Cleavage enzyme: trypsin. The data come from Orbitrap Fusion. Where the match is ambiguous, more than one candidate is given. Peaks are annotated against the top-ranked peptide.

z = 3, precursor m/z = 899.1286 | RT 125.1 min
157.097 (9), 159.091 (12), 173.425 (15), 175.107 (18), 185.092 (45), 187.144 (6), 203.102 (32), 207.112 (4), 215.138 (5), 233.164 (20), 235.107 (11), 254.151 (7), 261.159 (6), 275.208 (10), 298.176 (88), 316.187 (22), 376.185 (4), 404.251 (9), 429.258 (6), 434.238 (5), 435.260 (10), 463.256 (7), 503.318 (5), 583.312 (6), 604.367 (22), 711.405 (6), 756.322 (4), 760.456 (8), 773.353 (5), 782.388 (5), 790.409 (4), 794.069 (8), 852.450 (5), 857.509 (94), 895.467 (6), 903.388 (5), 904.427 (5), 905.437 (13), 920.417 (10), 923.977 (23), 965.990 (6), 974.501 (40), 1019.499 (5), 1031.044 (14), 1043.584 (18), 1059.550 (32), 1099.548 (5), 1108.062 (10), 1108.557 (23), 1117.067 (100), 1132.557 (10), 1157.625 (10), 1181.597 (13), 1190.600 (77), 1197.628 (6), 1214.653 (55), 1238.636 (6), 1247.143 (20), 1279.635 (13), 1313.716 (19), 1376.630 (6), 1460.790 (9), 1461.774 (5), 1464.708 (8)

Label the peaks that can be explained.
275.208 [y2 +KK], 404.251 [y3 +E], 503.318 [y4 +V], 604.367 [y5 +T], 760.456 [y7 +GV], 857.509 [y8 +P], 429.258 [y8++], 1043.584 [y9 +W], 1157.625 [y10 +N], 1214.653 [y11 +G], 1313.716 [y12 +V], 1460.790 [y13 +F], 895.467 [y16++ +SNQ], 923.977 [y17++ +G], 974.501 [y18++ +T], 1031.044 [y19++ +L], 1059.550 [y20++ +G], 1117.067 [y21++ +N[Deamidated]], 1190.600 [y22++ +F], 794.069 [y22+++], 1247.143 [y23++ +L], 203.102 [b2 +TT], 316.187 [b3 +L], 463.256 [b4 +F], 1197.628 [y11-NH3], 965.990 [y18-NH3++], 1108.062 [y21-H2O++], 1108.557 [y21-NH3++], 1181.597 [y22-H2O++], 1238.636 [y23-NH3++], 185.092 [b2-H2O], 298.176 [b3-H2O], 1464.708 [b14-NH3], 175.107 [a2], 435.260 [a4], 157.097 [int. VG], 187.144 [int. TL-CO], 215.138 [int. TL], 233.164 [int. LF-CO], 254.151 [int. PGV], 261.159 [int. LF], 376.185 [int. LFN[Deamidated]], 583.312 [int. PGVTVE], 159.091 [imm. W]

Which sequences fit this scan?
TTLFN[Deamidated]GLTGSNQFVGNWPGVTVEKK
Estimated confidence: firm